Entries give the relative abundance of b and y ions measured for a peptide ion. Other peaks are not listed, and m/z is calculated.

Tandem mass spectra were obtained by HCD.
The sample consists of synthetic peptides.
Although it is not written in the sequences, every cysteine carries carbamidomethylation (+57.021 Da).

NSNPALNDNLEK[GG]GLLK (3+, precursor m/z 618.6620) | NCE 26
147.113	4	y1
202.082	23	b2
260.197	4	y2
316.125	8	b3
430.302	6	y4
484.215	1	b5
514.809	1	y8^2
572.322	1	y9^2
597.299	1	b6
629.344	4	y10^2
672.440	6	y5
685.886	7	y11^2
721.404	6	y12^2
769.930	100	y13^2
801.483	9	y6
826.952	21	y14^2
870.468	3	y15^2
914.567	3	y7
940.412	1	b9
1028.610	3	y8
1143.637	3	y9
1257.680	6	y10
1370.764	3	y11

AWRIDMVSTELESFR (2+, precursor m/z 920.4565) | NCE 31
175.119	47	y1
258.124	24	b2
409.219	42	y3
414.225	33	b3
538.262	8	y4
642.336	100	b5
651.346	40	y5
773.376	12	b6
791.898	9	y13^2
872.445	19	b7
881.436	20	y7
884.938	8	y14^2
968.468	30	y8
1067.537	20	y9
1189.567	34	b10
1198.577	83	y10
1313.604	35	y11
1426.688	34	y12
1431.694	38	b12

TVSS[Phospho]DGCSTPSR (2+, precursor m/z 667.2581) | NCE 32
175.119	13	y1
201.123	80	b2
288.155	10	b3
359.204	100	y3
460.251	30	y4
547.283	48	y5
707.314	21	y6
764.336	64	y7
879.362	21	y8
1046.361	15	y9
1133.393	26	y10

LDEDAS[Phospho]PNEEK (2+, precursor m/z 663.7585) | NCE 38
147.113	14	y1
229.118	74	b2
276.155	17	y2
358.161	8	b3
405.198	13	y3
473.188	5	b4
485.182	2	y8^2
519.241	13	y4
616.294	100	y5
783.292	7	y6
854.329	14	y7
969.356	11	y8
1213.426	6	y10

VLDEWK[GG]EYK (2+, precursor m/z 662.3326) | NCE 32
147.113	19	y1
213.160	21	b2
310.176	13	y2
328.187	17	b3
439.219	12	y3
681.357	36	y4
867.436	33	y5
996.479	21	y6
1111.505	100	y7
1224.589	15	y8

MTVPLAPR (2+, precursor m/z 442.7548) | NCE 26
233.095	13	b2
272.172	2	y2
277.176	36	y5^2
326.711	6	y6^2
343.209	5	y3
456.293	6	y4
553.346	100	y5
652.414	14	y6
753.462	9	y7